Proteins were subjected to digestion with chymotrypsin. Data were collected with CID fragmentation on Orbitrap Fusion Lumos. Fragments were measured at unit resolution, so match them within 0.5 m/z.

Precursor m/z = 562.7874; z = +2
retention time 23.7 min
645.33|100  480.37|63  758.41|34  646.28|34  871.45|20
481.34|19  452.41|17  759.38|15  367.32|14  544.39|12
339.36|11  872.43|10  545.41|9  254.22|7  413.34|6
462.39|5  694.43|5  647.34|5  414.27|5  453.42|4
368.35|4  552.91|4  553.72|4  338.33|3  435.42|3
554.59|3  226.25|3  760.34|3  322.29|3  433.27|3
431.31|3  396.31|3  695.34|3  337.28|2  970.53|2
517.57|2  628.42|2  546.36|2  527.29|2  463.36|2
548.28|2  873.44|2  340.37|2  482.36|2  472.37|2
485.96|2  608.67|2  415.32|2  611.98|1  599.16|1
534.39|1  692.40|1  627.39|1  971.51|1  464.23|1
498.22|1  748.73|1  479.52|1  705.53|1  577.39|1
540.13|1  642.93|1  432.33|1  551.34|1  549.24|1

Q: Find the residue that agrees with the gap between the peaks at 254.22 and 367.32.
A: The distance between the peaks is 113.10, which fits the residue mass of leucine or isoleucine (L/I), 113.08.

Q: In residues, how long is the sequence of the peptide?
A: The peptide is 10 residues long.

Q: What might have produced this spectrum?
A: {"GPVLLPDNHY": "very high, 99%"}

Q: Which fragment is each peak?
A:
y5+: 645.33
b5+: 480.37
y6+: 758.41
y5+ isotope: 646.28
y7+: 871.45
b5+ isotope: 481.34
a5+: 452.41
y6+ isotope: 759.38
b4+: 367.32
a4+: 339.36
y7+ isotope: 872.43
b3+: 254.22
b5-H2O+: 462.39
b4+ isotope: 368.35
a3+: 226.25
y3+: 433.27
y8+: 970.53
b5-H2O+ isotope: 463.36
y8+ isotope: 971.51

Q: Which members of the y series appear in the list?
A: y3, y5, y6, y7 and y8.

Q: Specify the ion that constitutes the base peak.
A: The ion y5+ gives the peak at m/z 645.33; it corresponds to the last 5 residues (PDNHY), charge 1+.